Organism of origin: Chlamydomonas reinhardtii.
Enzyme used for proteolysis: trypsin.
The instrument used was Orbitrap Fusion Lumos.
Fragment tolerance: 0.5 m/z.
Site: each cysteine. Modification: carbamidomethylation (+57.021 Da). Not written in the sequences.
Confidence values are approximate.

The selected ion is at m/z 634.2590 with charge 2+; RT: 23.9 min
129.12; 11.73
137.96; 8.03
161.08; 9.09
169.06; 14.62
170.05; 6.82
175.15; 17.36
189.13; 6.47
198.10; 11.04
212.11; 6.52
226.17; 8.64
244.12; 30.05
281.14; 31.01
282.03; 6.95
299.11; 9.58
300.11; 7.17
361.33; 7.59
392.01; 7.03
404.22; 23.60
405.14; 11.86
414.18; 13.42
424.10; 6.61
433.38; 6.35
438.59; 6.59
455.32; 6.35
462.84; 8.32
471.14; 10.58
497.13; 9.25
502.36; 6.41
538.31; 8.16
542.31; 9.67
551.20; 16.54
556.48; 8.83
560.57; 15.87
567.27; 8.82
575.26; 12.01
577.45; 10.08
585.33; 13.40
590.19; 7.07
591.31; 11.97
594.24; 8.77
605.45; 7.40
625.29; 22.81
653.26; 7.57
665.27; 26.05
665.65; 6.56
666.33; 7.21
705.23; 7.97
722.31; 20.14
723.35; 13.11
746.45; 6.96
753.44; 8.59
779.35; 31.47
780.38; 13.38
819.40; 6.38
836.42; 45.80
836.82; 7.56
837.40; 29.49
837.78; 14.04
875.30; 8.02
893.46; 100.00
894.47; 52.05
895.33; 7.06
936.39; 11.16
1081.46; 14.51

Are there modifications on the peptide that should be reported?
Modifications to report: none.

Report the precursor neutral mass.
The expression (m/z − 1.00728) × 2 evaluates to 1266.503 Da.

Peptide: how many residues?
It contains 15 residues.

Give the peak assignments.
y1 175.15, y4 404.22, y5 551.20, y7 665.27, y8 722.31, y9 779.35, y10 836.42, y11 893.46, y13 1081.46, b3 244.12, y6-18 590.19, y6-17 591.31, y8-17 705.23, y10-17 819.40, b2-18 169.06, b3-18 226.17, b5-18 414.18, b6-18 471.14, a8 575.26, p-18^2 625.29, y9 M+1 780.38, y11 M+1 894.47

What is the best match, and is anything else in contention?
EGGMGGGGGGFGGDR 0.99

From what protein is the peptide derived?
Eukaryotic translation initiation factor 3 subunit C (CHLRE_04g217550v5, A0A2K3DTD5), residues 1137 to 1151.